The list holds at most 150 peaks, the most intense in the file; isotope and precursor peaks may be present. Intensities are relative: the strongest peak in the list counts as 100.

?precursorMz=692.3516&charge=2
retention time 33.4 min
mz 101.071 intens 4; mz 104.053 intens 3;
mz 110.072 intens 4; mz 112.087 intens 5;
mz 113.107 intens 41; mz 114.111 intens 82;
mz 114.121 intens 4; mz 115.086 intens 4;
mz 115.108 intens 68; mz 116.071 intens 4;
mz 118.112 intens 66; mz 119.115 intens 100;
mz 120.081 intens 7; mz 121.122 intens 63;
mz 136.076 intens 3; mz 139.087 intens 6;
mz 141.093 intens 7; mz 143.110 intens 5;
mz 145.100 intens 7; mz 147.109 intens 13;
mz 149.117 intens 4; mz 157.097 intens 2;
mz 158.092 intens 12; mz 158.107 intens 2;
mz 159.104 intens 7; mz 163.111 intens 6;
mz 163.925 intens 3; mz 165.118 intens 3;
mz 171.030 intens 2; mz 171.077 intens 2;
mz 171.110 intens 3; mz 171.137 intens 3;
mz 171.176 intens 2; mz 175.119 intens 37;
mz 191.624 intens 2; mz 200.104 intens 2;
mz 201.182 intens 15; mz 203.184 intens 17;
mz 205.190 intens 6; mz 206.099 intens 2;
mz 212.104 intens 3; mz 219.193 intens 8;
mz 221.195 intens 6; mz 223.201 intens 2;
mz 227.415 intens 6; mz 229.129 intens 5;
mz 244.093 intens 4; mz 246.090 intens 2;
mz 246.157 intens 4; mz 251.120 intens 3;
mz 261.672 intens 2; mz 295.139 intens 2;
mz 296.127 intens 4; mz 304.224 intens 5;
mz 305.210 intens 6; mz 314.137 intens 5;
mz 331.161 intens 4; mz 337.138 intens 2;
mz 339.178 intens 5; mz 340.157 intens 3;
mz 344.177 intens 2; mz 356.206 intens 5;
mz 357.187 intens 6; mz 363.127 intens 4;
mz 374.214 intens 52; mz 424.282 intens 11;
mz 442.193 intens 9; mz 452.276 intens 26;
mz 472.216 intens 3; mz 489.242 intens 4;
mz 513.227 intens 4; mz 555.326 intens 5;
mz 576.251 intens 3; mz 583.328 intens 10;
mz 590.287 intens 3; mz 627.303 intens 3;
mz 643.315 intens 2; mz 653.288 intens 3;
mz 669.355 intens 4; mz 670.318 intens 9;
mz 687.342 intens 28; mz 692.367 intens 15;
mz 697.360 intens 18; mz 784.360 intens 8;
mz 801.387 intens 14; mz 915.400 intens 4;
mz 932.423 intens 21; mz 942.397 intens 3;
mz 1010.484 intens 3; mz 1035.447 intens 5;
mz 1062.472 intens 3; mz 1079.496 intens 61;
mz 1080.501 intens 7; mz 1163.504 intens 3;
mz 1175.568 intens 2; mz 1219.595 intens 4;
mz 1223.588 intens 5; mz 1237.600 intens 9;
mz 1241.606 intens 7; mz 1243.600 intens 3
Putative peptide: [iTRAQ8plex]-FMNPTDQAR (prob. 99%)
Modifications: an iTRAQ 8-plex tag on the N-terminus | Chemical formula: C52[13C]7H94N17[15N]O18S | Error: -2.4 ppm | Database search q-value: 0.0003
Annotation: 101.071 -> imm. Q; 104.053 -> imm. M; 112.087 -> imm. R-NH3; 113.107 -> tag reporter; 114.111 -> tag reporter; 114.121 -> tag reporter; 115.108 -> tag reporter; 118.112 -> tag reporter; 119.115 -> tag reporter; 121.122 -> tag reporter; 158.092 -> y1-NH3; 175.119 -> y1; 200.104 -> int. QA; 212.104 -> int. NP; 229.129 -> y2-NH3; 244.093 -> int. DQ; 246.090 -> int. MN; 246.157 -> y2; 314.137 -> int. PTD; 344.177 -> y6 2+; 356.206 -> y3-H2O; 357.187 -> y3-NH3; 374.214 -> y3; 424.282 -> a1; 442.193 -> int. PTDQ; 452.276 -> b1; 472.216 -> y4-NH3; 489.242 -> y4; 513.227 -> int. PTDQA; 555.326 -> a2; 583.328 -> b2; 590.287 -> y5; 670.318 -> y6-NH3; 687.342 -> y6; 697.360 -> b3; 784.360 -> y7-NH3; 801.387 -> y7; 915.400 -> y8-NH3; 932.423 -> y8; 1010.484 -> b6

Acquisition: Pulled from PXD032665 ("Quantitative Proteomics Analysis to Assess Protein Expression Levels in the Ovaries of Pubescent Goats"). The sample was obtained from Capra hircus. The sample: strain: Anhui white goat; material: ovary; itraq mix: prepubertal and pubertal ovaries. The proteins had been digested by trypsin. The instrument in this experiment was Q Exactive HF.